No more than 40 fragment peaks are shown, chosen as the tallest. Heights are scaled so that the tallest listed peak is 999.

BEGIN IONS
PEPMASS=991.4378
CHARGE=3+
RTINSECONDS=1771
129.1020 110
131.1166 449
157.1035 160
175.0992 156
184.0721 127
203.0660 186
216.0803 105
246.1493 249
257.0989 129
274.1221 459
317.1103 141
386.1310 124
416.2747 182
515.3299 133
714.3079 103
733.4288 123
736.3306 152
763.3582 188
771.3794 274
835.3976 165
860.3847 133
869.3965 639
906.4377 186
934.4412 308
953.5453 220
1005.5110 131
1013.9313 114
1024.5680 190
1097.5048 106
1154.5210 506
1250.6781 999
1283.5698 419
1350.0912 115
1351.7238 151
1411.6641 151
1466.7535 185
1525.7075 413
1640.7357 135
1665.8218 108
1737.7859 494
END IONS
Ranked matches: {"LC[+57.0215]MGSGLNLC[+57.0215]EPN[+0.9840]NKEGYYGYTGAFR": 0.85, "other": 0.15}
PTMs: carbamidomethylation on C2, carbamidomethylation on C10 and deamidation on N13
Formula: C128H190N34O42S3
Theoretical neutral mass: 2971.2939 Da
Precursor mass error: -0.8 ppm
Share of listed intensity explained: 47%
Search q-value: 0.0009
Taxon: Homo sapiens
Peak labels: 869.3965 [y15 2+]; 1154.5210 [y10]; 1737.7859 [y15]; 274.1221 [b2]; 1283.5698 [y11]; 1525.7075 [y13]; 934.4412 [y8]; 771.3794 [y7]; 763.3582 [y13 2+]; 1411.6641 [y12]; 1640.7357 [y14]; 860.3847 [y15-H2O 2+]; 1350.0912 [y24 2+]; 1013.9313 [y17 2+]; 1097.5048 [y9]

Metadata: Biological source: Homo sapiens. Sample details: material: amniotic fluid. Cleaved with trypsin. The spectra were recorded on Orbitrap Exploris 480.